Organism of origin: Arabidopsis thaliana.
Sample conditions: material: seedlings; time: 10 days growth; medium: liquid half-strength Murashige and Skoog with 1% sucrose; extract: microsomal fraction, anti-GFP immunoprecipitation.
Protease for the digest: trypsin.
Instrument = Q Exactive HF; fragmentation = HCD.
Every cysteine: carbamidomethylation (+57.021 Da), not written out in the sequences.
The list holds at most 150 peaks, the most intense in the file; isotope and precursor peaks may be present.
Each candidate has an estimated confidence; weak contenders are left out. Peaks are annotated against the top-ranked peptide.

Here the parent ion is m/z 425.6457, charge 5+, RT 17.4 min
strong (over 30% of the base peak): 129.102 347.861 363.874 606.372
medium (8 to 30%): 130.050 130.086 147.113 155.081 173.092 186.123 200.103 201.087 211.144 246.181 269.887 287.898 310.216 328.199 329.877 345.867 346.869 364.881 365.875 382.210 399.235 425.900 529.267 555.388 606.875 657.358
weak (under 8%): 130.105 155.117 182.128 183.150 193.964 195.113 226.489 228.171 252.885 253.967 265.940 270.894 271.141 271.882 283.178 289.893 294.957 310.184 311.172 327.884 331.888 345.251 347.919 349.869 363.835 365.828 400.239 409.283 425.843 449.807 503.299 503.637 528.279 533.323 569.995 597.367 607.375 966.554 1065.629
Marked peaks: 129.102 is y1-H2O | 130.086 is y1-NH3 | 130.105 is y1-H2O 13C | 147.113 is y1 | 182.128 is b2-H2O | 228.171 is y2-H2O | 246.181 is y2 | 271.141 is internal-AQA | 283.178 is internal-GKP | 310.184 is b3-H2O | 311.172 is b3-NH3 | 328.199 is b3 | 345.251 is y3 | 382.210 is b4-NH3 | 399.235 is b4 | 400.239 is b4 13C | 409.283 is internal-PIVV | 449.807 is y8 2+ | 528.279 is b5 | 555.388 is y5 | 597.367 is y11-H2O 2+ | 606.372 is y11 2+ | 606.875 is y11 2+ 13C | 607.375 is y11 2+ 13C2 | 657.358 is internal-PSESKK
Proposed sequence: KAQAEAEGKPSESKKPIVVK
Assignment confidence: 0.90
Calculated monoisotopic mass: 2123.1950 Da | Precursor mass error: -1.4 ppm | Explained intensity: 42% | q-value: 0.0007 | Observed mass: 2123.192 Da | Order not fixed by the main ion series: K1-Q3, A6-K9, P10-E12, S13-K15, P16-I17